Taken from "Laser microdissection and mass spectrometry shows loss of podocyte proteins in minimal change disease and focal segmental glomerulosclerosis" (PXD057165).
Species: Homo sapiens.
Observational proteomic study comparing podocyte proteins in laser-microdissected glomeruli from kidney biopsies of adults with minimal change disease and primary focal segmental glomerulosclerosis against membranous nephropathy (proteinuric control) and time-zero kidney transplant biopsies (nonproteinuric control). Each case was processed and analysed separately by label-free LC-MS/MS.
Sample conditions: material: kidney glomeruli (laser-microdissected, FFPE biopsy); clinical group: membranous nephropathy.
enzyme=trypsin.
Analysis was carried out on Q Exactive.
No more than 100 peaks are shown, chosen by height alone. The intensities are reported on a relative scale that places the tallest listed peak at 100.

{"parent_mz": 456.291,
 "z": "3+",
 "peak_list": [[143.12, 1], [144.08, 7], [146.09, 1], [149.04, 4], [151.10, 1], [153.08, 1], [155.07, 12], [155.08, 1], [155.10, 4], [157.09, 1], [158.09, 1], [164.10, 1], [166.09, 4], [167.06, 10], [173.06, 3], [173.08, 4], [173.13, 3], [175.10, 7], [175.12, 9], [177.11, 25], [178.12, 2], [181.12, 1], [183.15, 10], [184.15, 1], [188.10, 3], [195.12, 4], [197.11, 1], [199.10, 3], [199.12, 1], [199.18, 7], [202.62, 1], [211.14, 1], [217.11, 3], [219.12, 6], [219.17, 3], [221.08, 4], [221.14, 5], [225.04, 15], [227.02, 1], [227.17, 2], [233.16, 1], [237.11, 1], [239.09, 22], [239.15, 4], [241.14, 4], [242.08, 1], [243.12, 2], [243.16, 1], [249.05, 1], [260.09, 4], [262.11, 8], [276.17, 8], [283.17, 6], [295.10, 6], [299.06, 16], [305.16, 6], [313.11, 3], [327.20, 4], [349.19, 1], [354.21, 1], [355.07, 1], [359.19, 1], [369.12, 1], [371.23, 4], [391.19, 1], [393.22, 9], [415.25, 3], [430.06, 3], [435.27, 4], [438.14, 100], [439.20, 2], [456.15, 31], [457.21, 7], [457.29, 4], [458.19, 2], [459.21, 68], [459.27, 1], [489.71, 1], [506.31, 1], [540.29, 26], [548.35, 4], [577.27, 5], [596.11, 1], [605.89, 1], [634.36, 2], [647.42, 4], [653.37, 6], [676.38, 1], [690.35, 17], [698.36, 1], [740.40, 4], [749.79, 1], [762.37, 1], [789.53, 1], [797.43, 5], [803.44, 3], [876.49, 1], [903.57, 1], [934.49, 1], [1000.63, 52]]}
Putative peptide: GVPIPNK[Methyl]VIFIR
Probability: 40%
Lower-ranked matches: other [60%]
Peak labels: 158.09 is y1-NH3; 175.12 is y1; 435.27 is y3; 548.35 is y4; 605.89 is y10++; 647.42 is y5; 789.53 is y6; 903.57 is y7; 1000.63 is y8